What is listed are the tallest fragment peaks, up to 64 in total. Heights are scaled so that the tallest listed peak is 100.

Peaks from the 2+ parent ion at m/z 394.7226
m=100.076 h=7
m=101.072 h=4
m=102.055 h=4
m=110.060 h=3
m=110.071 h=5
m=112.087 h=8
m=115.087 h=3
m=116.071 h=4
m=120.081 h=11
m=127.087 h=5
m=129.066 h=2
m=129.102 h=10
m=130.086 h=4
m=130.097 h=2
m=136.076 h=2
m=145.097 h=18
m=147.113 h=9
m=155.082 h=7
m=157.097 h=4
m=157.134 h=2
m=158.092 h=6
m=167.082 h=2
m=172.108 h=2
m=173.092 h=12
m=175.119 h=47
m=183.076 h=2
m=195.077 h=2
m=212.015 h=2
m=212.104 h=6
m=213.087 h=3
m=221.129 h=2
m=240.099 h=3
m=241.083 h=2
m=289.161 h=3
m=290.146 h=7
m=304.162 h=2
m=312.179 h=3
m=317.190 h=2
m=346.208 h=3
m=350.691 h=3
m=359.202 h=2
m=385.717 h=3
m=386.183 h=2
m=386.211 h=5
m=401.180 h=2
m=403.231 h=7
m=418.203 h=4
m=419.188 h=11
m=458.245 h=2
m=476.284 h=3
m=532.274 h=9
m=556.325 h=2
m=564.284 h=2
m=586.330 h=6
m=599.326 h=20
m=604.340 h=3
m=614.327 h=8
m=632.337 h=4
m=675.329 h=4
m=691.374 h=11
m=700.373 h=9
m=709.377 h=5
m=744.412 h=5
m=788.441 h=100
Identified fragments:
m/z 175.119: y1 +R
m/z 304.162: y2 +E
m/z 403.231: y3 +V
m/z 359.202: y6^2 +TGR
m/z 173.092: b2 +AT
m/z 386.211: b4 +GR
m/z 614.327: b6 +VE
m/z 158.092: y1-17
m/z 599.326: y5-17
m/z 700.373: y6-17
m/z 350.691: y6-17^2
m/z 155.082: b2-18
m/z 212.104: b3-18
m/z 145.097: a2
m/z 586.330: a6
m/z 385.717: parent-18^2
m/z 788.441: parent
m/z 102.055: imm(E)
m/z 112.087: imm(R-17)
Top hit: ATGRVER
Match confidence: almost certain, 98%
Modified residues: none; Bonds covered: 5 of 6; Specificity: one end was not made by the enzyme; Order not fixed by the main ion series: G3-R4

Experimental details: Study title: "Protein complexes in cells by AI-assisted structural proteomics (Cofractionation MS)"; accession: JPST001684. The material is from Bacillus subtilis subsp. subtilis str. 168. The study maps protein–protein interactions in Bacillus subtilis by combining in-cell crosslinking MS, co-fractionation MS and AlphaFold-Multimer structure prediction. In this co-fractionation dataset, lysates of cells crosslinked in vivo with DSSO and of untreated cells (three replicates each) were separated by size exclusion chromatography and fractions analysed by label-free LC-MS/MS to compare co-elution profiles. Sample details: strain: 168. Cleavage enzyme: trypsin. The data come from Q Exactive.